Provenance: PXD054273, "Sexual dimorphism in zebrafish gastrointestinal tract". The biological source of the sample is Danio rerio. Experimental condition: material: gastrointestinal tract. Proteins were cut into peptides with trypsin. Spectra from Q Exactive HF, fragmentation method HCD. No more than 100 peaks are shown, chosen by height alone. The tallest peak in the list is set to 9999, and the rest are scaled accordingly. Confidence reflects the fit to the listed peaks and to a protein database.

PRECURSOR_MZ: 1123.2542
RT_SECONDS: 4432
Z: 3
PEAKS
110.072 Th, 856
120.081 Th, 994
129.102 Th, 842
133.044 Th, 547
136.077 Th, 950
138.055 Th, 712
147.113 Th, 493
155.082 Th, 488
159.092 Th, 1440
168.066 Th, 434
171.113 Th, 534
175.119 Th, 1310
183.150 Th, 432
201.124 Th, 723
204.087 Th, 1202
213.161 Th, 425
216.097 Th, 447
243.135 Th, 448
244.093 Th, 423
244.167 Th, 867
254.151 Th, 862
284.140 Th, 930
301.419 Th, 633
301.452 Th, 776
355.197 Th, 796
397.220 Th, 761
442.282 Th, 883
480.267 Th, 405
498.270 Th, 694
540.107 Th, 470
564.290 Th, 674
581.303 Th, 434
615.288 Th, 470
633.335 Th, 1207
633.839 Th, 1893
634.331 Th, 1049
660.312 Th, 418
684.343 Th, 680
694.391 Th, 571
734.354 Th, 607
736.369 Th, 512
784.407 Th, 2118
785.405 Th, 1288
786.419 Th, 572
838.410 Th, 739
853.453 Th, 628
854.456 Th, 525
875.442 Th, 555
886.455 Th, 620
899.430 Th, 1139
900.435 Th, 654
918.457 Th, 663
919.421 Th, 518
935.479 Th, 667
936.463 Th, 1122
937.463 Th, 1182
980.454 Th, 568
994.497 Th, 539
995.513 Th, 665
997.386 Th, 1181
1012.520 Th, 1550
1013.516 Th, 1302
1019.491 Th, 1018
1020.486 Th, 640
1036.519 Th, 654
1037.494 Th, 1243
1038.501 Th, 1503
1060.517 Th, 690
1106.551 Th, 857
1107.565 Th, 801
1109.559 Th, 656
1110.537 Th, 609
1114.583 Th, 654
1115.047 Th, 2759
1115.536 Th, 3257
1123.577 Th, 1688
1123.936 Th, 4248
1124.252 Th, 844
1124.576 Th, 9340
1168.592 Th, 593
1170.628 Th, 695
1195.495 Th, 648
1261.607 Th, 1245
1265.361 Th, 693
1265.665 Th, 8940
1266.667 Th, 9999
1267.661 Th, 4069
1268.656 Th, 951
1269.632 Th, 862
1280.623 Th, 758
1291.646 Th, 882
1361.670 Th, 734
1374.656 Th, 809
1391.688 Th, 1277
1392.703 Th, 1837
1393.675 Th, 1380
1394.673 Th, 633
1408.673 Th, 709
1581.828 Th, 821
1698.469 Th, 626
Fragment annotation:
y1 +R 175.119
y4 +PGI 442.282
y8 784.407
y9 +D 899.430
y10 +I 1012.520
y12 +GV 1168.592
y13 +P 1265.665
y13 2+ 633.335
b4 355.197
b7 +SAM[Oxidation] 660.312
b9 +YL 936.463
b10 +T 1037.494
b14 1391.688
y10-H2O 994.497
b9-H2O 918.457
b10-H2O 1019.491
internal-PGV 254.151
internal-TPWI 498.270
immonium Y 136.077
immonium W 159.092
y8 iso1 785.405
y9 iso1 900.435
b9 iso1 937.463
y10 iso1 1013.516
b10-H2O iso1 1020.486
b10 iso1 1038.501
y13 iso1 1266.667
y13 iso2 1267.661
y13 iso3 1268.656
b14 iso1 1392.703
Candidate: GSPISAM[Oxidation]YLTPGVTPWITTLPGVIDGGNNPGIR
How sure: 40%
Not ruled out: something unlisted (confidence 60%)